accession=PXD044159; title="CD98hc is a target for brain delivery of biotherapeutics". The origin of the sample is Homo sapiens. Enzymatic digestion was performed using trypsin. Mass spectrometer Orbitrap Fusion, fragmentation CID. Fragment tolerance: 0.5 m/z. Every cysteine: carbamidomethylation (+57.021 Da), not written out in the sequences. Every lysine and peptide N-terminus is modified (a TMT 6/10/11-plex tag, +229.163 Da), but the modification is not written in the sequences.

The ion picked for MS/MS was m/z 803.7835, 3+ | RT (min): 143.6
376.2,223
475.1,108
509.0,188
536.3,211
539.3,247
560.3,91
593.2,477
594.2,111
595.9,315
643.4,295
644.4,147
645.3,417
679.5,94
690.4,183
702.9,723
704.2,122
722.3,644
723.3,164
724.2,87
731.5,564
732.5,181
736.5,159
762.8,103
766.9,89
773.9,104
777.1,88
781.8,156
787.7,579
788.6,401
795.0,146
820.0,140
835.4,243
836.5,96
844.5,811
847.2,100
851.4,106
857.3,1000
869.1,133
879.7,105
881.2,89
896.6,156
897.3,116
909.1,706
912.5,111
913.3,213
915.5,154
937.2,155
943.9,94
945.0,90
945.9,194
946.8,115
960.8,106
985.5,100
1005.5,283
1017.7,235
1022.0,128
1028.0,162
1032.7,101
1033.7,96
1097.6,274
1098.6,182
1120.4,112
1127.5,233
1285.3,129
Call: KTEMEIVDGLIEGCK (secure)
Mods: only the fixed ones
Molecular formula: C96[13C]12H184N21[15N]3O32S2
Error: +1.0 ppm
Matched intensity: 49%
Backbone bonds with an ion: 9 of 14
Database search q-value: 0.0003
Organism: Homo sapiens
Observed mass: 2408.329 Da
Fragment matches:
376.2	y(1)
536.3	y(2)
539.3	b(5)++
593.2	y(3)
594.2	y(3) M+1
595.9	b(6)++
645.3	b(7)++
702.9	b(8)++
722.3	y(4)
723.3	y(4) M+1
731.5	y(11)++ or b(9)++
787.7	b(10)++
835.4	y(5)
836.5	y(5) M+1
844.5	b(11)++
909.1	b(12)++
1005.5	y(7)
1017.7	b(14)++